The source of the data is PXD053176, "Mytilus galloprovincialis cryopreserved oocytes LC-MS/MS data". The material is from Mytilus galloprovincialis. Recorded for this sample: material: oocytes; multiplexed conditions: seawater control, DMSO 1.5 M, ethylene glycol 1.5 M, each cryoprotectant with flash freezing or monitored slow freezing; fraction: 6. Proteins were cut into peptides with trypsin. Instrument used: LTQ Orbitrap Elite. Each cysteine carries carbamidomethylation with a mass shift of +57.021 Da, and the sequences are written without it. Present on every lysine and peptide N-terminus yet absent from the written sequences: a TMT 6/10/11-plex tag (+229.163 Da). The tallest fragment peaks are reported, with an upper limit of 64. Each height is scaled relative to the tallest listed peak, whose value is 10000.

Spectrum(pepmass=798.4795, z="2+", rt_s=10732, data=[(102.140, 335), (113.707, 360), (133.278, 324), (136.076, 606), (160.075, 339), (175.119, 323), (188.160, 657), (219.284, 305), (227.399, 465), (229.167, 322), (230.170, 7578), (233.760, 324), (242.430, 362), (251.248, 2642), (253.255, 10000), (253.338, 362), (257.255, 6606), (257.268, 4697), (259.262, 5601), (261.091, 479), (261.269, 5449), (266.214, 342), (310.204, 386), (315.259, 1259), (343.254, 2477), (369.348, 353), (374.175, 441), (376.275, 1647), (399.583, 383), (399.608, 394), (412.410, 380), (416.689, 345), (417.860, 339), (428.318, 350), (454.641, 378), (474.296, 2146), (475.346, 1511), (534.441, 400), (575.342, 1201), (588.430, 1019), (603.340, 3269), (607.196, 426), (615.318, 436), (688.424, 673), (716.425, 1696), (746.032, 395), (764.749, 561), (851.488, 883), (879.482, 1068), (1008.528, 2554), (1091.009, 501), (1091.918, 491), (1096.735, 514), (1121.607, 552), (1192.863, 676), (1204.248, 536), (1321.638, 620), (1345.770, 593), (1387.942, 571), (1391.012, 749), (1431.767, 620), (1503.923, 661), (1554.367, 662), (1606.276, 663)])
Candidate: LMELYELVK
P(correct): 99%
Modifications: only the fixed ones | Calculated monoisotopic mass: 1594.9410 Da | Cleavages seen: 8 of 8 | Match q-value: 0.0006 | Observed mass: 1594.944 Da | Order taken from the database: none
Ion assignments: 136.076 [Y immonium], 230.170 [cleaved tag], 315.259 [a1], 343.254 [b1], 374.175 [MEL internal], 376.275 [y1], 474.296 [b2], 475.346 [y2], 575.342 [a3], 588.430 [y3], 603.340 [b3], 688.424 [a4], 716.425 [b4], 851.488 [a5], 879.482 [b5], 1008.528 [b6], 1121.607 [b7]